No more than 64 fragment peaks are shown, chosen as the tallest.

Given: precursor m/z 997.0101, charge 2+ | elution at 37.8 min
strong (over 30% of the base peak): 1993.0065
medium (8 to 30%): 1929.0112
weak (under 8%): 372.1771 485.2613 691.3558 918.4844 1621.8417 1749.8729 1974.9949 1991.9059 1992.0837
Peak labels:
  691.3558 y6
  918.4844 y8
  1621.8417 y14
  372.1771 b3
  485.2613 b4
  1993.0065 p
Best candidate: EIELADKFENLGAQM[Oxidation]IR
Confidence in the match: good, 90%
Next best: none
PTMs: oxidation on M15; Chemical formula: C86H141N23O29S; Precursor error: +3.5 ppm; Explained intensity: 82%; Bonds covered: 4 of 16; Taxon: Caulobacter vibrioides; Precursor neutral mass: 1992.006 Da

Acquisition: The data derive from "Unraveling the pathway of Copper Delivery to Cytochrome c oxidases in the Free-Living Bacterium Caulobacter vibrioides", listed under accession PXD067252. Biological source: Caulobacter vibrioides NA1000. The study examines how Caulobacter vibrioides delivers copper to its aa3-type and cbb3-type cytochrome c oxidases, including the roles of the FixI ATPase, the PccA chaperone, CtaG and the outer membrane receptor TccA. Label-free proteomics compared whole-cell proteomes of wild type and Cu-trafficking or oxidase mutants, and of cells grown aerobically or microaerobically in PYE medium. The sample: strain: NA1000; material: whole cells. Digestion was done with trypsin. Run on timsTOF Pro.